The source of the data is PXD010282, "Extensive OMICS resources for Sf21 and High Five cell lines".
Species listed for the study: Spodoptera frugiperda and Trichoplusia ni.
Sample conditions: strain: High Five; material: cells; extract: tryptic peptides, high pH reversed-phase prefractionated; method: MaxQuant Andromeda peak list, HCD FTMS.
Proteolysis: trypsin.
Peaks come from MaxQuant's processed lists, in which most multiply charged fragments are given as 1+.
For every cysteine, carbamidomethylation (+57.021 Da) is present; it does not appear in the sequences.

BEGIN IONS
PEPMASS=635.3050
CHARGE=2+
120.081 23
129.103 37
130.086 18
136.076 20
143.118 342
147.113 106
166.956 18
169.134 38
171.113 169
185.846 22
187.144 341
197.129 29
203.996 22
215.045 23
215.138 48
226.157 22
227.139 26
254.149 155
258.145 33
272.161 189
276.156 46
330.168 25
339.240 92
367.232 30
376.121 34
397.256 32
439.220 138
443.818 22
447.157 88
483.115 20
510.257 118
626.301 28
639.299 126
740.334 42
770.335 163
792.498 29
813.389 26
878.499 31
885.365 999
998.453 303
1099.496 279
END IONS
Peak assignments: [(147.11, "y1"), (276.16, "y2"), (439.22, "y3"), (510.26, "y4"), (639.30, "y5"), (770.34, "y6"), (885.37, "y7"), (998.45, "y8"), (1099.50, "y9"), (171.11, "b2"), (272.16, "b3"), (129.10, "y1-H2O"), (130.09, "y1-NH3"), (258.15, "y2-H2O"), (254.15, "b3-H2O"), (367.23, "b4-H2O"), (813.39, "b8-H2O"), (143.12, "a2"), (626.30, "p-H2O++"), (187.14, "int. LT-CO"), (197.13, "int. LT-H2O"), (215.14, "int. LT"), (330.17, "int. TID"), (376.12, "int. DME"), (447.16, "int. DMEA"), (136.08, "immonium Y")]
Proposed sequence: GLTIDMEAYEK
ID confidence: 99%
Calculated mass: 1268.5959 Da; Mass error: -0.3 ppm; Bonds covered: 9 of 10; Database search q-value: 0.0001; Order not fixed by the main ion series: G1-L2